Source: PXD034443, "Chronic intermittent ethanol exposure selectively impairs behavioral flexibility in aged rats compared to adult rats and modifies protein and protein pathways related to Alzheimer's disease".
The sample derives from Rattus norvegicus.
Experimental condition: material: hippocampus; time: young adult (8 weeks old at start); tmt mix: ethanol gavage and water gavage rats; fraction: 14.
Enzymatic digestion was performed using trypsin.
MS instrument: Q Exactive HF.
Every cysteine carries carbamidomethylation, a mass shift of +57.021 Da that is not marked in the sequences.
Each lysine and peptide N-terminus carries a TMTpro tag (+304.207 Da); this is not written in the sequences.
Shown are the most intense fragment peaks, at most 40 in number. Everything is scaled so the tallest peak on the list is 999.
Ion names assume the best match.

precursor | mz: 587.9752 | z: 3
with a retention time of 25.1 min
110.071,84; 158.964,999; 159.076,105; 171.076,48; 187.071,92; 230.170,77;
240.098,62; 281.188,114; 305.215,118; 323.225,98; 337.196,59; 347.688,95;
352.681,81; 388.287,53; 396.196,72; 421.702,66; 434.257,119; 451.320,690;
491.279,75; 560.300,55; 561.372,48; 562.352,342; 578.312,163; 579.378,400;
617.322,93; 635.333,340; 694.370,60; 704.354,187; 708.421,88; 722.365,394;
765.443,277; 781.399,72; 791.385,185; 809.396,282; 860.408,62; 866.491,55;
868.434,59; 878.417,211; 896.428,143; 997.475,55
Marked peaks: [(451.320, "y1 +K"), (579.378, "y2 +Q"), (708.421, "y3 +E"), (765.443, "y4 +G"), (866.491, "y5 +T"), (434.257, "b1 +E"), (491.279, "b2 +G"), (578.312, "b3 +S"), (635.333, "b4 +G"), (722.365, "b5 +S"), (809.396, "b6 +S"), (896.428, "b7 +S"), (997.475, "b8 +T"), (561.372, "y2-H2O"), (562.352, "y2-NH3"), (560.300, "b3-H2O"), (617.322, "b4-H2O"), (704.354, "b5-H2O"), (791.385, "b6-H2O"), (878.417, "b7-H2O"), (694.370, "a5"), (781.399, "a6"), (868.434, "a7"), (159.076, "int. TG"), (187.071, "int. GE"), (305.215, "intact tag")]
Ranked matches:
1. EGSGSSSTGEQK (99%)
PTMs: only the fixed ones
Chemical formula: C59[13C]14H122N16[15N]4O29
Mass error: +0.0 ppm
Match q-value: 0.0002
Protein match: Stress-70 protein, mitochondrial (Hspa9, P48721)
Location: 660-671
Organism: Rattus norvegicus
Residues the ladder does not order: none